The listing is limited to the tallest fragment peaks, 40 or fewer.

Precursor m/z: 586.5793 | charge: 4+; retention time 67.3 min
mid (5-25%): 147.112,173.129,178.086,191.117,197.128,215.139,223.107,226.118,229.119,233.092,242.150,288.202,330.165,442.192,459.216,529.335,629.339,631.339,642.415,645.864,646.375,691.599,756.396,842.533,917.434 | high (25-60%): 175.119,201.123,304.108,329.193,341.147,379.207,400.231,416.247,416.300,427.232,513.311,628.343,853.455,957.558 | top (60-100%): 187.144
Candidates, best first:
- LQHLGFLREPVVTPQDLAGPR - 99%
Formula: C106H171N31O29
Calculated mass: 2342.2859 Da
Precursor mass error: +0.9 ppm
Share of listed intensity explained: 40%
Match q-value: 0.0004
Precursor neutral mass: 2342.288 Da
Matched peaks:
  175.12 y1
  329.19 y3
  400.23 y4
  513.31 y5
  628.34 y6
  756.40 y7
  853.46 y8
  427.23 y8(2+)
  242.15 b2
  379.21 b3
  645.86 b11(2+)
  226.12 int AGP
  341.15 int PQD
  442.19 int TPQD

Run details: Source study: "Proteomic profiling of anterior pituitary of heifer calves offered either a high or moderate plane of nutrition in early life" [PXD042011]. The sample was taken from Bos taurus. Conditions of this sample: material: anterior pituitary; treatment: high plane of nutrition; time: 21 weeks of age. Proteins were cut into peptides with trypsin. MS2 spectra: HCD, acquired on Q Exactive HF.